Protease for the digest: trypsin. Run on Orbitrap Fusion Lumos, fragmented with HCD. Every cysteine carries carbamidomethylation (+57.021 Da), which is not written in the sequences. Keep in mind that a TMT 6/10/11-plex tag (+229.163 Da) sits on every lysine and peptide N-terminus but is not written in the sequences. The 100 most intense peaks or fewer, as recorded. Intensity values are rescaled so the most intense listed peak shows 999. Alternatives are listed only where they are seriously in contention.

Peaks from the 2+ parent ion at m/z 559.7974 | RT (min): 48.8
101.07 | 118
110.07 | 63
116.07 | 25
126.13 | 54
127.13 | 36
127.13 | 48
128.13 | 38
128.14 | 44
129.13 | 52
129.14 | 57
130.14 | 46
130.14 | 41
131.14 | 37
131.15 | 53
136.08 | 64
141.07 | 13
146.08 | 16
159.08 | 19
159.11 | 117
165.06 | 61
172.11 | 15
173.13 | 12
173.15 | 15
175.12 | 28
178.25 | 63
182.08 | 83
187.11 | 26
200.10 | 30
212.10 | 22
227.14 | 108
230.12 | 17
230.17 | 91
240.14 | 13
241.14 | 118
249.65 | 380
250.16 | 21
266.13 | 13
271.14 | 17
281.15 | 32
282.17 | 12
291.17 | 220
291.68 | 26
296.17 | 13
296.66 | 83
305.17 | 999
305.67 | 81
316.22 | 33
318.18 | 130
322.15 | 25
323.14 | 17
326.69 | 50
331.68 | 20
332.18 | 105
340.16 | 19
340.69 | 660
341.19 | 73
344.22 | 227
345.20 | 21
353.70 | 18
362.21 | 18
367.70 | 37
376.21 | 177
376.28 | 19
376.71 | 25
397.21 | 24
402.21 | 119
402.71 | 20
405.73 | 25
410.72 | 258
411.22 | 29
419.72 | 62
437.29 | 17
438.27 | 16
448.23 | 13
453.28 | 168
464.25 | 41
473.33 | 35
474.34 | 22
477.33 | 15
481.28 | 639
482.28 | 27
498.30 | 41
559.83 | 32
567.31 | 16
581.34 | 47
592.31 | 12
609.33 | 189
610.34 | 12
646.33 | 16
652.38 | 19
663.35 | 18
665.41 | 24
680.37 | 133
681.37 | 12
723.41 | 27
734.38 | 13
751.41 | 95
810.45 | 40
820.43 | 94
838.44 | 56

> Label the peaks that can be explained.
101.07 imm(Q), 110.07 imm(H), 126.13 reporter ion, 127.13 reporter ion, 127.13 reporter ion, 128.13 reporter ion, 128.14 reporter ion, 129.13 reporter ion, 129.14 reporter ion, 130.14 reporter ion, 130.14 reporter ion, 131.14 reporter ion, 131.15 reporter ion, 136.08 imm(Y), 141.07 AS-18 internal, 159.08 AS internal, 159.11 SV-28 internal, 172.11 QA-28 internal, 182.08 y1, 187.11 SV internal, 200.10 QA internal, 212.10 AAS-18 internal, 230.12 AAS internal, 230.17 intact tag, 266.13 HQ internal, 271.14 QAA internal, 281.15 y2, 316.22 a1, 331.68 b4-18^2, 332.18 b4-17^2, 340.69 b4^2, 341.19 b4^2 13C, 344.22 b1, 367.70 b5-17^2, 376.21 b5^2, 376.71 b5^2 13C, 410.72 b6-18^2, 411.22 b6-18^2 13C, 419.72 b6^2, 453.28 a2, 464.25 b2-17, 481.28 b2, 482.28 b2 13C, 581.34 a3, 592.31 b3-17, 609.33 b3, 610.34 b3 13C, 652.38 a4, 663.35 b4-17, 680.37 b4, 681.37 b4 13C, 723.41 a5, 734.38 b5-17, 751.41 b5, 810.45 a6, 820.43 b6-18, 838.44 b6

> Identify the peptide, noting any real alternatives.
NHQAASVY
Estimated probability: 0.99

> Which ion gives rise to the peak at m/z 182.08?
m/z 182.08 is identified as y1, representing the last residue (Y), charge 1+.

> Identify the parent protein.
Alkyl hydroperoxide reductase/ Thiol specific antioxidant/ Mal allergen (Dhaf_2283, B8FSV3), residues 152 to 159.